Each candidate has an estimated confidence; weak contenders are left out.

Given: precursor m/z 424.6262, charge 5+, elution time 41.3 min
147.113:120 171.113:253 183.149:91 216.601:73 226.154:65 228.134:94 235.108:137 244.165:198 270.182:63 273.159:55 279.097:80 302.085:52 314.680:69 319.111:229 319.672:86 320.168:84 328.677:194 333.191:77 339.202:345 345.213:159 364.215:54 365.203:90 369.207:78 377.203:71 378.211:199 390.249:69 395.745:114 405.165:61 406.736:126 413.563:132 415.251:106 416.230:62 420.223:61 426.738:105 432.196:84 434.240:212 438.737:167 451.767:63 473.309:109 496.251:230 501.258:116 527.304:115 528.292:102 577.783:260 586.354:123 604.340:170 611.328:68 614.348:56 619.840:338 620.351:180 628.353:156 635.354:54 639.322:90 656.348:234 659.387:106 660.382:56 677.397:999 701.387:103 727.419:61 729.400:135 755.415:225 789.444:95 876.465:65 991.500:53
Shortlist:
1. QGRSVQVPIYDFTTHSRK (0.99)
Calculated mass: 2118.0970 Da; Error: -1.1 ppm; Share of listed intensity explained: 35%; Cleavages seen: 12 of 17; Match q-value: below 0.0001; Protein match: Uridine-cytidine kinase-like 1 (Uckl1, Q91YL3)
Fragment ions:
147.113,y1+
390.249,y3+
527.304,y4+
628.353,y5+
314.680,y5++
729.400,y6+
365.203,y6++
876.465,y7+
438.737,y7++
991.500,y8+
496.251,y8++
577.783,y9++
528.292,b5+
656.348,b6+
328.677,b6++
755.415,b7+
378.211,b7++
426.738,b8++
611.328,y5-NH3+
639.322,b6-NH3+
319.672,b6-H2O++
320.168,b6-NH3++
369.207,b7-H2O++
727.419,a7+

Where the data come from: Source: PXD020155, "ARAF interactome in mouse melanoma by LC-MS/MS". Sample source (organism): Mus musculus. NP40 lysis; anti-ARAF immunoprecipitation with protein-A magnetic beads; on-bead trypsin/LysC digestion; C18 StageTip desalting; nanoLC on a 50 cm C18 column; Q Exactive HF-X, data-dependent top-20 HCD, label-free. Experimental condition: strain: NRAS-mutated mouse melanoma cells; material: cultured melanoma cells; medium: HAM F-12 with 10% fetal bovine serum; extract: anti-ARAF immunoprecipitation, on-bead tryptic digest. Peptides were produced with trypsin as the protease. Fragmentation: HCD; instrument: Q Exactive HF-X.